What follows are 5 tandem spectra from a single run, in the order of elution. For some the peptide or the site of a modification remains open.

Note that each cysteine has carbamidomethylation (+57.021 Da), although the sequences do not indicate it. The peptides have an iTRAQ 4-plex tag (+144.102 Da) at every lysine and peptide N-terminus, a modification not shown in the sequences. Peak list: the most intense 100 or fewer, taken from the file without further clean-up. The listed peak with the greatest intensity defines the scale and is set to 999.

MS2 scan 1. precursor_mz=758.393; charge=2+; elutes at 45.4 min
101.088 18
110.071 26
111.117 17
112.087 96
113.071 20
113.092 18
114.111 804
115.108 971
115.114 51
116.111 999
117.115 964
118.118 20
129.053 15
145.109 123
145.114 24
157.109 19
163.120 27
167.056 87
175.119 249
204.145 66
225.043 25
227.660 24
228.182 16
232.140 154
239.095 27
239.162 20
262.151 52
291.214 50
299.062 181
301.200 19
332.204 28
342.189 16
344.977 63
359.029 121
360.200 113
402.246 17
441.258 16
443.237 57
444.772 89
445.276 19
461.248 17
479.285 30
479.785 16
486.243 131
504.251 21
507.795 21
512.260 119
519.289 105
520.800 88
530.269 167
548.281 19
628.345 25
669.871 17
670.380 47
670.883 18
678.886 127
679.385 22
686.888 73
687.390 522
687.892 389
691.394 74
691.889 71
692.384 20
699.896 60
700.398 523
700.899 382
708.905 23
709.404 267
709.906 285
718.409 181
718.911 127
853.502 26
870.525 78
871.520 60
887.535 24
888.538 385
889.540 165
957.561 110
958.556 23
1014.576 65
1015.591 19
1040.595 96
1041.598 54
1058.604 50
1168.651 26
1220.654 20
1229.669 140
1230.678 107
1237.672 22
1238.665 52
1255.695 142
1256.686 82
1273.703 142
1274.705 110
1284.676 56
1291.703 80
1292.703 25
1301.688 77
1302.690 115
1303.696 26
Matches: {"SQTS(+79.97)PKGSLSR": "99%"}
Share of listed intensity explained: 54%
Backbone bonds with an ion: 7 of 10
Stretches of unproven order: P5-K6, G7-L9
Ion assignments: reporter at 116.11 | reporter at 115.11 | reporter at 117.12 | reporter at 114.11 | y7 at 888.54 | precursor-H3PO4^2+ iso1 at 709.91 | precursor-H3PO4^2+ at 709.40 | y1 at 175.12 | b4-H3PO4 at 530.27 | y7 iso1 at 889.54 | b1 at 232.14 | cleaved tag at 145.11 | b2 at 360.20 | y8-H3PO4 at 957.56 | y5 at 519.29 | immonium R-NH3 at 112.09 | y7^2+ at 444.77 | y7-H2O at 870.53 | a1 at 204.15 | b3-H2O at 443.24 | y2 at 262.15 | reporter at 115.11 | y9-H3PO4 at 1058.60 | y8-H3PO4^2+ at 479.29 | a2 at 332.20 | reporter iso1 at 118.12 | y1-H2O at 157.11 | y7^2+ iso1 at 445.28 | immonium R-NH3 iso1 at 113.09 | b3 at 461.25 | y8-H3PO4^2+ iso1 at 479.79 | b2-H2O at 342.19

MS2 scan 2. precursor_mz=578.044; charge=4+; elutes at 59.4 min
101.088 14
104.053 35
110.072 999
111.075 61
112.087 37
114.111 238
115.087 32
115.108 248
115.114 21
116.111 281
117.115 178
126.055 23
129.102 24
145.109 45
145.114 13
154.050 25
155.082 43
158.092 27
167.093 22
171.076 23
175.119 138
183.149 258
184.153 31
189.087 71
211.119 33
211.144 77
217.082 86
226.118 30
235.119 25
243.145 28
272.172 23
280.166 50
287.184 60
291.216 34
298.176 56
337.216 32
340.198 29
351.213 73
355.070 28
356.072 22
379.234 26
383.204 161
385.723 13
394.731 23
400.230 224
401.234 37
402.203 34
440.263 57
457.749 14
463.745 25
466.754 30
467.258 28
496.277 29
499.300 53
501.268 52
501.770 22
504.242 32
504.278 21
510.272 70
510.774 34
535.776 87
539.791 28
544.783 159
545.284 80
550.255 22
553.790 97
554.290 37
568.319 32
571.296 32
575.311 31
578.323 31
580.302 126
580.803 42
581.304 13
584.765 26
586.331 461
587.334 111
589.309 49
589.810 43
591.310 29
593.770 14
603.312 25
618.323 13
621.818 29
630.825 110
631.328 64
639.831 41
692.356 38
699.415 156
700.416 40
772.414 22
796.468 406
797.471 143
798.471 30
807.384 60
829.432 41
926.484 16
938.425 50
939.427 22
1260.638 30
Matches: {"SKS(+79.97)QSSGSSATHPISVPGAR": "85%", "S(+79.97)KSQSSGSSATHPISVPGAR": "10%"}
The site of the modification is ambiguous.
Share of listed intensity explained: 71%
Backbone bonds with an ion: 6 of 19
Stretches of unproven order: S1-H12, P17-A19
Ion assignments (top candidate): immonium H at 110.07 | y6 at 586.33 | y8 at 796.47 | reporter at 116.11 | internal PI-CO at 183.15 | reporter at 115.11 | reporter at 114.11 | y4 at 400.23 | reporter at 117.12 | y4-NH3 at 383.20 | y7 at 699.42 | y8 iso1 at 797.47 | y1 at 175.12 | y6 iso1 at 587.33 | b9-H3PO4^2+ at 553.79 | internal PI at 211.14 | b4-H3PO4^2+ at 351.21 | b8-H3PO4^2+ at 510.27 | immonium H iso1 at 111.08 | b3-H3PO4^2+ at 287.18 | internal PIS at 298.18 | y5 at 499.30 | internal PIS-H2O at 280.17 | b10-H3PO4^2+ at 589.31 | cleaved tag at 145.11 | internal PG at 155.08 | b10-H3PO4^2+ iso1 at 589.81 | b11-H3PO4^2+ at 639.83 | y7 iso1 at 700.42 | y4 iso1 at 401.23 | b9-H3PO4^2+ iso1 at 554.29 | immonium R-NH3 at 112.09 | b8-H3PO4^2+ iso1 at 510.77 | y6-H2O at 568.32 | internal PI-CO iso1 at 184.15 | b7-H3PO4^2+ at 466.75 | internal PGA at 226.12 | y8 iso2 at 798.47 | b7-H3PO4^2+ iso1 at 467.26 | y1-NH3 at 158.09 | internal HP at 235.12 | b5-H3PO4^2+ at 394.73 | b8-H2O^2+ at 550.26 | reporter at 115.11 | b9-H2O^2+ at 593.77

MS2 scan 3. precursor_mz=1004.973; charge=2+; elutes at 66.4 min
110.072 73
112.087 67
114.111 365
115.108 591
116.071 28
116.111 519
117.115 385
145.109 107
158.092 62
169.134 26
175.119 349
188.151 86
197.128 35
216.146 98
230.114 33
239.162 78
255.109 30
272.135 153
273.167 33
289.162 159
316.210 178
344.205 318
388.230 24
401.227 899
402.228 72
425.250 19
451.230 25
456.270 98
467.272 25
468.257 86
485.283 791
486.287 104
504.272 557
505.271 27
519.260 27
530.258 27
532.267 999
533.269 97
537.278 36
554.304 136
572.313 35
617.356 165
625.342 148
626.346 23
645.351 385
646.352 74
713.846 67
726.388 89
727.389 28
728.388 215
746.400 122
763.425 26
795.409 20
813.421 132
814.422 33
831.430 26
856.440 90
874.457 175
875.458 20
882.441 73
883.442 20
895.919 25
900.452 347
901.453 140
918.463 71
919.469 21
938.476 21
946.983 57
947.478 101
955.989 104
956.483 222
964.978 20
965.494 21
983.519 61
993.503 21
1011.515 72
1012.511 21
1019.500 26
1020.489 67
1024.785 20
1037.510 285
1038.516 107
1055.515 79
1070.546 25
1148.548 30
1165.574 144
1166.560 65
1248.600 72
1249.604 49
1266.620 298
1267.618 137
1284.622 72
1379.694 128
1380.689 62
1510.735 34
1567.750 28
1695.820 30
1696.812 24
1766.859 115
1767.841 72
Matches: {"AGAGMITQHSSTAS(+79.97)PVNR": "98%"}
Share of listed intensity explained: 88%
Backbone bonds with an ion: 13 of 17
Stretches of unproven order: S10-S14
Ion assignments: b5 at 532.27 | b4 at 401.23 | y4 at 485.28 | reporter at 115.11 | a5 at 504.27 | reporter at 116.11 | reporter at 117.12 | b6 at 645.35 | reporter at 114.11 | y1 at 175.12 | y9-H3PO4 at 900.45 | b3 at 344.21 | y12-H3PO4 at 1266.62 | y10-H3PO4 at 1037.51 | precursor-H3PO4^2+ iso1 at 956.48 | b7-H2O at 728.39 | a3 at 316.21 | b8 at 874.46 | a6 at 617.36 | y2 at 289.16 | y2-NH3 at 272.14 | y6-H3PO4 at 625.34 | y11-H3PO4 at 1165.57 | y9-H3PO4 iso1 at 901.45 | y12-H3PO4 iso1 at 1267.62 | y5-H3PO4 at 554.30 | y8-H3PO4 at 813.42 | y13-H3PO4 at 1379.69 | b7 at 746.40 | y10-H3PO4 iso1 at 1038.52 | cleaved tag at 145.11 | precursor-H3PO4^2+ at 955.99 | y4 iso1 at 486.29 | b1 at 216.15 | b5 iso1 at 533.27 | b8-H2O at 856.44 | y7-H3PO4 at 726.39 | a1 at 188.15 | y4-NH3 at 468.26 | b6 iso1 at 646.35 | immonium H at 110.07 | b4 iso1 at 402.23 | b9 at 1011.52 | b14-H3PO4^2+ at 713.85 | immonium R-NH3 at 112.09 | y13-H3PO4 iso1 at 1380.69 | y1-NH3 at 158.09 | a9 at 983.52 | internal PV at 197.13 | y14-H3PO4 at 1510.74 | internal TQ at 230.11 | y8-H3PO4 iso1 at 814.42 | b2 at 273.17 | y17-H3PO4 at 1695.82 | y7-H3PO4 iso1 at 727.39 | y10-H3PO4^2+ at 519.26 | a5 iso1 at 505.27 | internal PV-CO at 169.13 | y4-H2O at 467.27 | y3 at 388.23 | y17-H3PO4 iso1 at 1696.81 | y6-H3PO4 iso1 at 626.35 | b9 iso1 at 1012.51 | b9-H2O at 993.50 | b8 iso1 at 875.46

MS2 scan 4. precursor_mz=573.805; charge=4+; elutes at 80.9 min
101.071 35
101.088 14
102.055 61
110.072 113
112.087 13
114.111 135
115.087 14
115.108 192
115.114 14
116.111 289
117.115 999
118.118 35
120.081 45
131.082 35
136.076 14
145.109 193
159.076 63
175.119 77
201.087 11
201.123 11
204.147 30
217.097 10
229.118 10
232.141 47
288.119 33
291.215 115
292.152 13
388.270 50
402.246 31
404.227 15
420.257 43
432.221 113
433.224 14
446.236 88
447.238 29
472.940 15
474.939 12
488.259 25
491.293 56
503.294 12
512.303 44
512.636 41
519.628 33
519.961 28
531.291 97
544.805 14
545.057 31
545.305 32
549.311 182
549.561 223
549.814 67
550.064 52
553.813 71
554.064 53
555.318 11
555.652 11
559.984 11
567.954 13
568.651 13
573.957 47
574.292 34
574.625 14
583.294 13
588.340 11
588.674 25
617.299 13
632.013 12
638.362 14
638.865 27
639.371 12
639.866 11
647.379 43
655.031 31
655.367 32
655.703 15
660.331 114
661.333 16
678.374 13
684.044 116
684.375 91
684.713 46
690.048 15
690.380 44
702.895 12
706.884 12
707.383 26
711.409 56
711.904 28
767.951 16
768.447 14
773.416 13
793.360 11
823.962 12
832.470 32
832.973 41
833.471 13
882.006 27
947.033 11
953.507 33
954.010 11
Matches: {"SAEVELQSKRAS(+79.97)FAEK": "65%", "SAEVELQS(+79.97)KRASFAEK": "30%"}
The site of the modification is ambiguous.
Ion assignments (top candidate): reporter at 117.12 | reporter at 116.11 | precursor-H3PO4^4+ iso1 at 549.56 | cleaved tag at 145.11 | reporter at 115.11 | precursor-H3PO4^4+ at 549.31 | reporter at 114.11 | y1 at 291.22 | b5 at 660.33 | b3 at 432.22 | b4 at 531.29 | precursor-H3PO4^4+ iso2 at 549.81 | immonium E at 102.06 | y3 at 491.29 | y10-H3PO4^2+ at 711.41 | precursor-H3PO4^4+ iso3 at 550.06 | b1 at 232.14 | immonium F at 120.08 | y2 at 420.26 | y9-H3PO4^2+ at 647.38 | y12-H3PO4^2+ iso1 at 832.97 | reporter iso1 at 118.12 | immonium Q at 101.07 | y12-H3PO4^2+ at 832.47 | y2-H2O at 402.25 | a1 at 204.15 | y10-H3PO4^2+ iso1 at 711.90 | y13-H3PO4^2+ at 882.01 | y5-H3PO4 at 707.38 | y11-H3PO4^2+ at 767.95 | b5 iso1 at 661.33 | a3 at 404.23 | b10^3+ at 472.94 | b3 iso1 at 433.22 | y11-H3PO4^2+ iso1 at 768.45 | y4 at 638.36 | reporter at 115.11 | b6 at 773.42 | y12-H3PO4^2+ iso2 at 833.47 | immonium R-NH3 at 112.09 | a4 at 503.29

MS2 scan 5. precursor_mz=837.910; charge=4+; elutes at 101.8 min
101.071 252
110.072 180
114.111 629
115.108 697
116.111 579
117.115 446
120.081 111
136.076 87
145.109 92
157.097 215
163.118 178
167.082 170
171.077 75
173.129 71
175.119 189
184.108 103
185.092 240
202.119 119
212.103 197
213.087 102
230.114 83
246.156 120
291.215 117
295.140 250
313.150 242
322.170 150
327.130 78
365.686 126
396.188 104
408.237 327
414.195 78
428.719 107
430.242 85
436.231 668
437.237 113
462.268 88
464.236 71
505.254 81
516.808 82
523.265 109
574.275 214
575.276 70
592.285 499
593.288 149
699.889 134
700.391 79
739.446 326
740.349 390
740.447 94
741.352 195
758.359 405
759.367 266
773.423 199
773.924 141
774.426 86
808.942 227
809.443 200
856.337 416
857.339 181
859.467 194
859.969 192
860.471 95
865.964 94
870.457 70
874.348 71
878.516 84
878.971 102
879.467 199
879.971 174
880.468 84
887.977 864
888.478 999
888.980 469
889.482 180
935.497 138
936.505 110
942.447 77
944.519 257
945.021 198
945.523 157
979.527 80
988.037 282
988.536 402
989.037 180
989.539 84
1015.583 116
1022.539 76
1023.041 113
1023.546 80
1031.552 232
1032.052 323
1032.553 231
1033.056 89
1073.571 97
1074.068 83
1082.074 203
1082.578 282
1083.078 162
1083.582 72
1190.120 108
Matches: {"SGFSS(+79.97)PSPSQTSSLGTAFTQHHRPVITGPR": "95%"}
Share of listed intensity explained: 81%
Backbone bonds with an ion: 16 of 29
Stretches of unproven order: S1-F3, S5-S7, P8-Q10, T19-H21, H22-R23, P24-I26, T27-P29
Ion assignments: y16^2+ iso1 at 888.48 | y16^2+ at 887.98 | reporter at 115.11 | b3 at 436.23 | reporter at 114.11 | reporter at 116.11 | b5-H3PO4 at 592.29 | y16^2+ iso2 at 888.98 | reporter at 117.12 | b7-H2O at 856.34 | y18^2+ iso1 at 988.54 | a3 at 408.24 | y7 at 739.45 | y19^2+ iso1 at 1032.05 | y18^2+ at 988.04 | y20^2+ iso1 at 1082.58 | y17^2+ at 944.52 | immonium Q at 101.07 | internal PSQ-H2O at 295.14 | internal PSQ at 313.15 | internal PS at 185.09 | y19^2+ at 1031.55 | y19^2+ iso2 at 1032.55 | y14^2+ at 808.94 | internal PS-CO at 157.10 | y20^2+ at 1082.07 | y14^2+ iso1 at 809.44 | y13^2+ at 773.42 | y16-NH3^2+ at 879.47 | y17^2+ iso1 at 945.02 | internal QT-H2O at 212.10 | y15^2+ at 859.47 | y15^2+ iso1 at 859.97 | y1 at 175.12 | b7-H2O iso1 at 857.34 | y18^2+ iso2 at 989.04 | immonium H at 110.07 | y16^2+ iso3 at 889.48 | y16-NH3^2+ iso1 at 879.97 | internal PS-H2O at 167.08 | y20^2+ iso2 at 1083.08 | y17^2+ iso2 at 945.52 | b5-H3PO4 iso1 at 593.29 | y13^2+ iso1 at 773.92 | y12^2+ at 699.89 | internal QT-CO at 202.12 | y9-NH3 at 1015.58 | y19-NH3^2+ at 1023.04 | b3 iso1 at 437.24 | immonium F at 120.08 | b4 at 523.27 | y16-H2O^2+ at 878.97 | y20-NH3^2+ at 1073.57 | y15^2+ iso2 at 860.47 | y7 iso1 at 740.45 | cleaved tag at 145.11 | y19^2+ iso3 at 1033.06 | y13^2+ iso2 at 774.43 | y4 at 430.24 | y8-NH3 at 878.52 | y16-NH3^2+ iso2 at 880.47 | y18^2+ iso3 at 989.54 | internal QT at 230.11 | y20-NH3^2+ iso1 at 1074.07 | y9^2+ at 516.81 | b4-H2O at 505.25 | y18-NH3^2+ at 979.53 | y19-NH3^2+ iso1 at 1023.55 | y12^2+ iso1 at 700.39 | y19-H2O^2+ at 1022.54 | y20^2+ iso3 at 1083.58 | b7 at 874.35

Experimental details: Sample organism: Mus musculus. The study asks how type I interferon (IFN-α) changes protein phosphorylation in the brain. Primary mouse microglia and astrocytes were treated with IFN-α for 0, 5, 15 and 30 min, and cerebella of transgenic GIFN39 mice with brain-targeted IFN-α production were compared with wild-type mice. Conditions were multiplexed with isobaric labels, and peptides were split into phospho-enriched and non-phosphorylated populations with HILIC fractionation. Urea/thiourea lysis, reduction/alkylation, trypsin digestion, 4-plex iTRAQ labelling, phosphopeptide enrichment into single, multi and non-phosphorylated pools, offline HILIC fractionation (10 fractions), DDA on Q Exactive Plus. Conditions of this sample: material: primary astrocytes; extract: singly phosphorylated peptides; fraction: 2. Proteins were subjected to digestion with trypsin.